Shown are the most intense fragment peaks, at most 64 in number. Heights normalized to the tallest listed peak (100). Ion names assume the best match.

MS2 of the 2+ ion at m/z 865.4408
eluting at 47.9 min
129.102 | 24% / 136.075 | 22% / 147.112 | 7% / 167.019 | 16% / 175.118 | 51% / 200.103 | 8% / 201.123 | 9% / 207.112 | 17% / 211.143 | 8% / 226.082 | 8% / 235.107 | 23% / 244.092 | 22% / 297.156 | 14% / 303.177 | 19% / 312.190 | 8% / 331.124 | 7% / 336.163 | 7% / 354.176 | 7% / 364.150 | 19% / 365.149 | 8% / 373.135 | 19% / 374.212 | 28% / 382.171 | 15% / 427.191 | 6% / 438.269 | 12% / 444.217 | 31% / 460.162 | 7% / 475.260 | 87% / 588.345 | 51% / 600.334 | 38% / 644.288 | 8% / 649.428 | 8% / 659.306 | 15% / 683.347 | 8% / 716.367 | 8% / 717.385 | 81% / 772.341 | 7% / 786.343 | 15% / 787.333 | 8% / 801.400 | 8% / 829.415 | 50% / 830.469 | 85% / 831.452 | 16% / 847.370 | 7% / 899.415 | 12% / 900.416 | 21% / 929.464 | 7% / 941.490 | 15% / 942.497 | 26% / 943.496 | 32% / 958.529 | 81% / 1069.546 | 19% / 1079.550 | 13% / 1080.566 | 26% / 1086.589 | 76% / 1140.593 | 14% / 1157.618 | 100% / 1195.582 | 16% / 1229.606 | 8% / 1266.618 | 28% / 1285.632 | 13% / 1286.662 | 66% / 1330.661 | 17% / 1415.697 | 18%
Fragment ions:
175.118,y1 +R
303.177,y2 +Q
374.212,y3 +A
475.260,y4 +T
588.345,y5 +I
717.385,y6 +E
830.469,y7 +L
958.529,y8 +Q
1086.589,y9 +Q
1157.618,y10 +A
1286.662,y11 +E
1415.697,y12 +E
201.123,b2 +LS
644.288,b6
772.341,b7 +Q
941.490,y8-NH3
1069.546,y9-NH3
1140.593,y10-NH3
297.156,b3-H2O
200.103,int(AQ)
226.082,int(NE-H2O)
244.092,int(NE)
331.124,int(SNE)
373.135,int(NEE)
460.162,int(SNEE)
Leading candidate: LSNEEAQQLEITAQR
How sure: high, 99%
Formula: C71H120N22O28; Explained intensity: 59%; Bonds covered: 13 of 14; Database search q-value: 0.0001; Organism: Vibrio cholerae; Order not fixed by the main ion series: L1-S2

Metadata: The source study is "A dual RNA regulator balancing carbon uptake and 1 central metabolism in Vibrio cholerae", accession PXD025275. The sample was sourced from Vibrio cholerae O1 biovar El Tor str. N16961. Recorded for this sample: material: cell lysate immunoprecipitate; genotype: wild type with SPA-tagged vcdP over-expression plasmid; treatment: anti-FLAG pull-down; medium: LB; time: mid-log phase. The enzyme used for digestion was trypsin. Spectra were recorded on Q Exactive Plus using HCD fragmentation.